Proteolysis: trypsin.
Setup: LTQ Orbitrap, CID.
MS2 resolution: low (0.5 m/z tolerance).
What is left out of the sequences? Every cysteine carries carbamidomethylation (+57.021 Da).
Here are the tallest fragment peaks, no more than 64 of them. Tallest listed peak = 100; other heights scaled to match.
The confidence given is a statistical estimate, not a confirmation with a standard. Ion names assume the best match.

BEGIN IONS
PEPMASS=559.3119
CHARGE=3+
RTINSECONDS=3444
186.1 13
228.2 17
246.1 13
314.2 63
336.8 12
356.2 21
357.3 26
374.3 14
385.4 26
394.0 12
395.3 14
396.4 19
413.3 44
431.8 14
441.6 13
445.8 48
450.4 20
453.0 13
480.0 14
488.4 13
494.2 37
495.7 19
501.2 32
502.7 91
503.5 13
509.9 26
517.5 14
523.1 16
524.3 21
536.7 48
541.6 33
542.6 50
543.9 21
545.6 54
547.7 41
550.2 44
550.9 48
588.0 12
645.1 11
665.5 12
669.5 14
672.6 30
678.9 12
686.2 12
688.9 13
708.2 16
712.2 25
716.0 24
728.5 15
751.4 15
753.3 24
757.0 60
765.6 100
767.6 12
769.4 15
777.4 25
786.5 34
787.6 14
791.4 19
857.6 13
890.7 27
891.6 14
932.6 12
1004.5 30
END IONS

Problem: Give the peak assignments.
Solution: {"374.3": "y3 +QVK", "672.6": "y6 +IGQ", "786.5": "y7 +N", "394.0": "y7²⁺", "450.4": "y8²⁺ +L", "777.4": "b7", "890.7": "b8 +L", "445.8": "b8²⁺", "1004.5": "b9 +N", "588.0": "b11²⁺ +IG", "716.0": "b13²⁺ +QQ", "765.6": "b14²⁺ +V", "228.2": "y2-H2O", "357.3": "y3-NH3", "517.5": "b5-H2O", "502.7": "y4 or b9²⁺", "787.6": "y7 iso1", "891.6": "b8 iso1"}

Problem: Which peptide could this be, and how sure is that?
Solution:
1. VNHPSEILNIGQQVK (0.99)

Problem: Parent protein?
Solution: 30S ribosomal protein S1 (rpsA, A0A7G6RH38, Rhizobium leguminosarum), residues 234 to 248.

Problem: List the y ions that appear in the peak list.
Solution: y3, y6, y7 and y8.

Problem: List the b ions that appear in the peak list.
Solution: b7, b8, b9, b11, b13 and b14.